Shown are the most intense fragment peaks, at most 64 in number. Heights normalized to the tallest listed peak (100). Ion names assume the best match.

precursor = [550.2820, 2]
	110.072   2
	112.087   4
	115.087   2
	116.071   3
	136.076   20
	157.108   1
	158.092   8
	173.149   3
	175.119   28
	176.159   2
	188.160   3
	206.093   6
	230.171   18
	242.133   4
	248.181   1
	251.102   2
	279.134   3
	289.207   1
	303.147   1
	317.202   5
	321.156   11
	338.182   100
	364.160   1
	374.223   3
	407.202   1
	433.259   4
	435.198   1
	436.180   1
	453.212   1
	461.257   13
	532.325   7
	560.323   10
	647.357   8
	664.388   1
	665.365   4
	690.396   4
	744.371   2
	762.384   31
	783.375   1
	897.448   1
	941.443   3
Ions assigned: y1 at 175.119, y2 at 338.182, y3 at 453.212, b1 at 317.202, b2 at 374.223, b3 at 461.257, b4 at 560.323, b5 at 647.357, b6 at 762.384, y1-H2O at 157.108, y1-NH3 at 158.092, y2-NH3 at 321.156, y3-H2O at 435.198, y3-NH3 at 436.180, b6-H2O at 744.371, a1 at 289.207, a3 at 433.259, imm R-NH3 at 112.087, imm Y at 136.076, tag ion at 230.171
Putative peptide: [TMT6plex]-SGSVSN[Deamidated]YR - near certain, 99%
Theoretical neutral mass: 1098.5508 Da
Error: -1.3 ppm
Matched intensity: 83%
Cleavages seen: 7 of 7
Species: Homo sapiens

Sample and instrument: Sample origin: Homo sapiens. The proteins were cleaved with trypsin.